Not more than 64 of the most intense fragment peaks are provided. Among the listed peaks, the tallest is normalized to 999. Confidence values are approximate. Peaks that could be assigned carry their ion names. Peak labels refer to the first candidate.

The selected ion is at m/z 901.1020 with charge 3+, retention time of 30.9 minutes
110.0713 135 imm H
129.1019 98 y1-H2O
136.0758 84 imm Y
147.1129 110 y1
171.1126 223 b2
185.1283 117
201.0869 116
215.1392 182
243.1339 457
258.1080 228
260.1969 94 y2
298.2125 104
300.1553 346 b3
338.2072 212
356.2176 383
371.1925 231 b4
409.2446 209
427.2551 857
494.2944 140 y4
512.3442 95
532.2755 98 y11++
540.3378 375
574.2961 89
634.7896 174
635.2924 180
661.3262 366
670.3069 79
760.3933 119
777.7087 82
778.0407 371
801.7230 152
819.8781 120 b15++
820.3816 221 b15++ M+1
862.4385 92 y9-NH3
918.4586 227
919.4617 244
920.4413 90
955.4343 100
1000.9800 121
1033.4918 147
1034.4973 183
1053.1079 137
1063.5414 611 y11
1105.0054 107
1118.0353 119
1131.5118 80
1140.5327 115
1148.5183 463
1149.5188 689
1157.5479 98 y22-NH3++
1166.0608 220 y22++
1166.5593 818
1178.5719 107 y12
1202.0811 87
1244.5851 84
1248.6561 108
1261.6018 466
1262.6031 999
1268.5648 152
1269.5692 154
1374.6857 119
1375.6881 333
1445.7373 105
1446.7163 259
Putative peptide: LGEAPSFGHTIFEHDPSGAAADAYLK
ID confidence: 0.90
Also possible: n/a
Modifications: none
Theoretical neutral mass: 2700.2820 Da
Mass error: +0.8 ppm
Intensity explained: 21%
Cleavages seen: 8 of 25
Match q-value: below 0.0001
Protein: Cobyrinic acid ac-diamide synthase (Amuc_0079, B2ULD5)
Species: Akkermansia muciniphila
Stretches of unproven order: L1-G2, P5-H14, P16-D22, A23-Y24
Further peaks fit a co-eluting peptide: ELIAIIDDGTVSNNQAK, 2+, precursor 900.97. Ions: b2 243.1339, b3 356.2176, b4 427.2551, b5 540.3378, y5 574.2961, y6 661.3262, y7 760.3933, y9 918.4586, y10 1033.4918, y11 1148.5183, y12 1261.6018, y13 1374.6857

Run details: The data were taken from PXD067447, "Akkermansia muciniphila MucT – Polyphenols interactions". Derived from Akkermansia muciniphila ATCC BAA-835. The sample: strain: MucT (ATCC BAA-835); material: cells; medium: basal medium; treatment: vehicle control; time: 12 h. Protease used: trypsin. Instrument: Orbitrap Exploris 480 (fragmentation by HCD).